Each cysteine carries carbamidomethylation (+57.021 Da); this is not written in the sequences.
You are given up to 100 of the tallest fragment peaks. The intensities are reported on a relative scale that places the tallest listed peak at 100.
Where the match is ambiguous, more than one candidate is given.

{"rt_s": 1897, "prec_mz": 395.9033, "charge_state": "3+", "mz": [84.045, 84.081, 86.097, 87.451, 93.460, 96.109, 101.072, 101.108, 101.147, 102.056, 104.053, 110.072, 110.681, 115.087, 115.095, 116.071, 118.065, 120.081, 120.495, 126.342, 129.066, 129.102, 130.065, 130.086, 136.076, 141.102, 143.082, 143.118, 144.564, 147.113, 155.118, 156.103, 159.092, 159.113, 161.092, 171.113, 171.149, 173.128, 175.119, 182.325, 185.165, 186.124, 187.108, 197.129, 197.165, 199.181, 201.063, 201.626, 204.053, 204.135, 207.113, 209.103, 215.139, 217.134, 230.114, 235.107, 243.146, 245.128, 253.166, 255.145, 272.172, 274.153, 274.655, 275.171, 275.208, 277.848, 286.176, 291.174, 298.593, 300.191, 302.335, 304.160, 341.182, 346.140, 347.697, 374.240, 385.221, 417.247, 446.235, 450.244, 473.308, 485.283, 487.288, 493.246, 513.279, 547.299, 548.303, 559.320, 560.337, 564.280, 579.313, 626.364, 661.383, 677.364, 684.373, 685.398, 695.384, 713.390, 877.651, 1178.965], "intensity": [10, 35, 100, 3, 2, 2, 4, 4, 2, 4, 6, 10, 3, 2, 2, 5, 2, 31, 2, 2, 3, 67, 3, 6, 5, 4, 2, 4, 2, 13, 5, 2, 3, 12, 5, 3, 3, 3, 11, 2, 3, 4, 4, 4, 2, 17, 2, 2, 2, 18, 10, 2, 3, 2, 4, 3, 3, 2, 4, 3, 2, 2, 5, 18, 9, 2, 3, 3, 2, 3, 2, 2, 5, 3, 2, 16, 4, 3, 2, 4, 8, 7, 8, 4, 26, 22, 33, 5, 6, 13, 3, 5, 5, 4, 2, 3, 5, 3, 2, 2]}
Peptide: IRDQLSVVAGK, probability 0.99
Modifications: none
Explained intensity: 51%
Backbone bonds with an ion: 8 of 10
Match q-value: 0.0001
Protein: COMM domain-containing protein (commd9, A0A8P4K4G7)
Annotated peaks: 84.045 is Imm-Q-NH3 | 84.081 is Imm-K-NH3 | 86.097 is Imm-L/I | 101.072 is Imm-Q | 101.108 is Imm-K | 129.102 is y1-H2O | 130.086 is y1-NH3 | 147.113 is y1 | 186.124 is y2-H2O | 187.108 is y2-NH3 | 204.135 is y2 | 253.166 is b2-NH3 | 275.171 is y3 | 286.176 is int(SVV) | 300.191 is int(LSV) | 374.240 is y4 | 385.221 is b3 | 450.244 is y9-NH3++ | 473.308 is y5 | 485.283 is a4 | 513.279 is b4 | 560.337 is y6 | 626.364 is b5 | 685.398 is a6 | 695.384 is b6-H2O | 713.390 is b6

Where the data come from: The sample was obtained from Dicentrarchus labrax. European seabass juveniles were fed plant-based diets with four dietary methionine levels (0.77%, 1%, 1.36% and 1.66% w/w; 1% is the reference diet) for 85 days in triplicate tanks. Liver proteomes of three fish per tank (nine per diet) were compared by label-free shotgun proteomics to assess the hepatic response to methionine supplementation. Sample conditions: material: liver; time: 85 days of feeding. Proteins were cut into peptides with trypsin. The instrument in this experiment was Q Exactive.